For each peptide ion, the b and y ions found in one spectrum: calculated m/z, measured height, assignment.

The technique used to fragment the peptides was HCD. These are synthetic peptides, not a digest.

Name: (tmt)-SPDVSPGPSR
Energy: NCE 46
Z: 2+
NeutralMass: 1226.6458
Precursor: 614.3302
mz_values: [175.119,262.151,317.202,359.204,416.225,513.278,529.282,600.310,628.350,699.378,715.382,814.405,869.457,911.458]
intensity_values: [40,2,52,7,7,39,100,17,25,82,24,8,9,21]
annotation: ["y1","y2","b1","y3","y4","y5","b3","y6","b4","y7","b5","y8","b7","y9"]

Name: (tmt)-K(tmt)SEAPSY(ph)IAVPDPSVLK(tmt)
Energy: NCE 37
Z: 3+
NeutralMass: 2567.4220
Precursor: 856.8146
mz_values: [294.218,337.734,376.276,386.760,402.255,437.774,486.300,489.360,492.800,529.816,542.334,587.428,588.428,651.331,674.460,675.460,707.873,743.391,772.513,792.926,803.503,874.540,887.540,984.593,1058.625,1083.661,1154.698,1301.654,1414.738,1485.776,1584.844]
intensity_values: [2,1,40,24,15,19,5,43,5,28,2,8,18,76,3,16,76,96,100,10,12,20,8,54,1,4,3,2,2,5,4]
annotation: ["b1++","b2++","y1","y5++","b3++","b4++","b5++","y2","y7++","b6++","y8++","b1","y3","b7++","b2","y4","b8++","b9++","y5","b10++","b3","b4","y6","y7","b6","y8","y9","b7","b8","b9","b10"]

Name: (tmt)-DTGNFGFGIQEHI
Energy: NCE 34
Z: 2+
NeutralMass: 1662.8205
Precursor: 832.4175
mz_values: [269.161,345.197,398.203,446.245,503.266,526.262,617.309,639.346,696.367,764.378,766.870,821.399,843.436,900.457,968.468,1025.489,1047.526,1138.573,1266.632,1319.638,1395.674]
intensity_values: [100,20,17,8,7,10,29,3,7,21,16,38,2,4,27,66,1,31,19,2,23]
annotation: ["y2","b1","y3","b2","b3","y4","b4","y5","y6","b5","b12++","b6","y7","y8","b7","b8","y9","b9","b10","y12","b11"]

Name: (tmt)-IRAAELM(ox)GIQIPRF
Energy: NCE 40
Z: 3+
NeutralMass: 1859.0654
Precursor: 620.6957
mz_values: [166.086,210.124,250.181,285.700,321.218,322.187,343.254,385.740,419.240,442.282,515.799,532.324,544.310,600.852,641.430,660.383,664.882,770.472,773.467,830.488,883.556,1087.613,1328.756]
intensity_values: [12,2,24,5,10,5,15,100,56,24,15,29,32,15,5,73,22,24,12,66,10,5,2]
annotation: ["y1","y3++","b2++","b3++","b4++","y2","b1","b5++","y3","b6++","b7++","y4","b8++","b9++","b4","y5","b10++","b5","y6","y7","b6","b8","b10"]

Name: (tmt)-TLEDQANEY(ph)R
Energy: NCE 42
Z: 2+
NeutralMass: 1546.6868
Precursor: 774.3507
mz_values: [175.119,331.218,418.149,444.302,547.191,573.345,661.234,688.371,732.271,816.430,860.330,887.467,975.357,1001.510,1104.399,1130.553,1217.483]
intensity_values: [74,71,84,38,9,44,8,100,12,38,13,22,15,15,3,9,6]
annotation: ["y1","b1","y2","b2","y3","b3","y4","b4","y5","b5","y6","b6","y7","b7","y8","b8","y9"]

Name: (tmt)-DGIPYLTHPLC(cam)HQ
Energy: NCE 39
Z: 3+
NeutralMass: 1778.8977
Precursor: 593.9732
mz_values: [147.076,284.135,345.197,402.219,444.166,515.303,557.250,563.808,612.355,654.303,668.877,748.892,775.419,888.503,892.409,989.551]
intensity_values: [24,20,19,20,14,100,3,8,6,35,4,3,37,13,3,13]
annotation: ["y1","y2","b1","b2","y3","b3","y4","b8++","b4","y5","b10++","b11++","b5","b6","y7","b7"]

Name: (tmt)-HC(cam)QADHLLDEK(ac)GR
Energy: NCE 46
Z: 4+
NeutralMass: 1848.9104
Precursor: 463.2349
mz_values: [175.119,184.118,232.140,264.134,328.163,363.681,367.229,402.246,421.195,489.724,527.260,531.289,546.266,646.315,655.318,726.355,759.400,841.382,872.484]
intensity_values: [37,21,36,10,31,10,100,39,31,18,27,51,1,41,15,11,20,57,5]
annotation: ["y1","b1++","y2","b2++","b3++","b4++","b1","y3","b5++","b6++","b2","y4","b7++","y5","b3","b4","y6","b5","y7"]

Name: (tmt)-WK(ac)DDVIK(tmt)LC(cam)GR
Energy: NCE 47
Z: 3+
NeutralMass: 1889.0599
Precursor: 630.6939
mz_values: [175.119,232.140,293.681,351.195,392.171,408.708,416.250,431.760,488.302,505.255,537.836,586.355,595.350,693.413,701.382,737.916,816.409,862.513,915.477,975.597,1028.561,1074.666,1189.693,1304.719,1474.825]
intensity_values: [47,26,3,4,27,4,41,4,5,25,28,23,11,9,42,5,100,7,21,5,11,7,6,7,4]
annotation: ["y1","y2","b2++","b3++","y3","b4++","b1","y5++","y6++","y4","y7++","b2","y8++","b7++","b3","y10++","b4","y5","b5","y6","b6","y7","y8","y9","y10"]

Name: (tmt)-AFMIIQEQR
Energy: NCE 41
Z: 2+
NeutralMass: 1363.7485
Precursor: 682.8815
mz_values: [175.119,301.207,303.178,432.220,448.276,560.279,579.316,673.363,692.400,786.447,805.484,917.487,933.543,1062.586,1064.556]
intensity_values: [42,42,50,5,52,8,100,9,68,8,20,10,6,2,11]
annotation: ["y1","b1","y2","y3","b2","y4","b3","y5","b4","y6","b5","y7","b6","b7","y8"]

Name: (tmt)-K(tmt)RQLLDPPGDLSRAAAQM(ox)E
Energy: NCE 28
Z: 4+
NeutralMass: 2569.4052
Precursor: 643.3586
mz_values: [148.060,295.096,372.268,404.932,423.154,437.283,469.634,488.641,494.192,526.984,549.382,564.678,606.895,645.723,655.421,669.402,679.822,693.081,716.760,759.446,789.972,808.458,879.399,1358.637]
intensity_values: [14,26,1,73,2,7,1,2,2,9,1,3,100,4,3,3,2,14,26,56,6,9,1,1]
annotation: ["y1","y2","b2++","b6+++","y3","b7+++","b8+++","b9+++","y4","b10+++","b5++","b11+++","b6++","b13+++","b7++","b14+++","y13++","b15+++","b16+++","b17+++","b10++","b18+++","y8","y13"]

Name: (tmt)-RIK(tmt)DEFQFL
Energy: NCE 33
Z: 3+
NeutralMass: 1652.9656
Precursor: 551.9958
mz_values: [132.102,193.639,279.170,428.810,486.324,550.845,624.379,688.409,761.943]
intensity_values: [20,5,31,4,77,23,19,100,17]
annotation: ["y1","b1++","y2","b3++","b4++","b5++","b6++","b7++","b8++"]

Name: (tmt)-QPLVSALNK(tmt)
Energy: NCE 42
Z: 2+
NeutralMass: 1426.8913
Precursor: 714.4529
mz_values: [358.229,376.276,455.282,490.319,568.366,603.403,667.434,674.440,754.466,761.472,825.503,860.540,938.587,973.624,1070.677]
intensity_values: [100,25,9,22,15,11,8,8,5,17,3,7,2,2,13]
annotation: ["b1","y1","b2","y2","b3","y3","b4","y4","b5","y5","b6","y6","b7","y7","y8"]

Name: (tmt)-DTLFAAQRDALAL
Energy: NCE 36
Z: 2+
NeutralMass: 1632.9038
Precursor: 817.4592
mz_values: [132.102,203.139,345.197,446.245,559.329,566.819,624.333,658.388,659.851,706.397,716.393,751.912,777.434,786.447,848.472,857.484,928.521,976.530,1075.589,1188.674,1289.721]
intensity_values: [7,12,79,56,58,22,100,11,39,61,69,69,73,13,54,20,37,15,50,25,61]
annotation: ["y1","y2","b1","b2","b3","b8++","b9++","y6","b10++","b4","b11++","b12++","b5","y7","b6","y8","y9","b7","y10","y11","y12"]

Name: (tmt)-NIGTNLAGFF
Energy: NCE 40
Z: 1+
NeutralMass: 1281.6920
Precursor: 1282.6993
mz_values: [344.213,457.297,514.319,615.366,729.409,842.493,913.530]
intensity_values: [100,24,24,17,37,6,3]
annotation: ["b1","b2","b3","b4","b5","b6","b7"]